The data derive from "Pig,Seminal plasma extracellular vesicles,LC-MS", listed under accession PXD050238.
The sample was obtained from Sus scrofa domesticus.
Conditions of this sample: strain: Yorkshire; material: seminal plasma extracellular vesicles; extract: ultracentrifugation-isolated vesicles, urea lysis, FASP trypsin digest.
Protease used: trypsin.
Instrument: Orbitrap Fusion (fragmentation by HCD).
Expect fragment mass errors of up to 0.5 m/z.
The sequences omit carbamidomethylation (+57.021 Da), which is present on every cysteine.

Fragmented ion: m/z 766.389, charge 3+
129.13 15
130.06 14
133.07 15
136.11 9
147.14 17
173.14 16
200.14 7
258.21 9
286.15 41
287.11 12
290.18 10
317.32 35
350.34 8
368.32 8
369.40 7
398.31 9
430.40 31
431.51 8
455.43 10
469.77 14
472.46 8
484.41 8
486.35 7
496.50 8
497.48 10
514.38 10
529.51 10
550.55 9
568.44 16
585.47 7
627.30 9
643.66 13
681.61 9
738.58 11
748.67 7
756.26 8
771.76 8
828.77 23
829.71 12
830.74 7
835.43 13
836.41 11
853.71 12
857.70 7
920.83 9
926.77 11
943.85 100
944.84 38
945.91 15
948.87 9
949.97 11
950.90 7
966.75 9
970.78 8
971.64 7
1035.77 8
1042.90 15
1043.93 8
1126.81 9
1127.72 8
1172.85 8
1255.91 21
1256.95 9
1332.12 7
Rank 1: N[+0.9840]GLLTEHSICEVN[+0.9840]GQNVIGLK [0.90]
Modifications: deamidation on N1 and deamidation on N13 | Chemical formula: C97H161N27O35S | Calculated monoisotopic mass: 2296.1369 Da | Bonds covered: 14 of 20 | Measured neutral mass: 2296.145 Da | Order not shown by the fragments: N1-G2, L4-S8, G19-L20
Peak annotations: y1 at 147.14, b2 at 173.14, b3 at 286.15, y3 at 317.32, y4 at 430.40, y4 isotope at 431.51, y5 at 529.51, y6 at 643.66, a7 at 738.58, b7-H2O at 748.67, y7 at 771.76, y8 at 828.77, y8 isotope at 829.71, b8 at 853.71, y9 at 943.85, y9 isotope at 944.84, b9 at 966.75, y10 at 1042.90, y10 isotope at 1043.93, b10 at 1126.81, b10 isotope at 1127.72, b11 at 1255.91, b11 isotope at 1256.95, y12 at 1332.12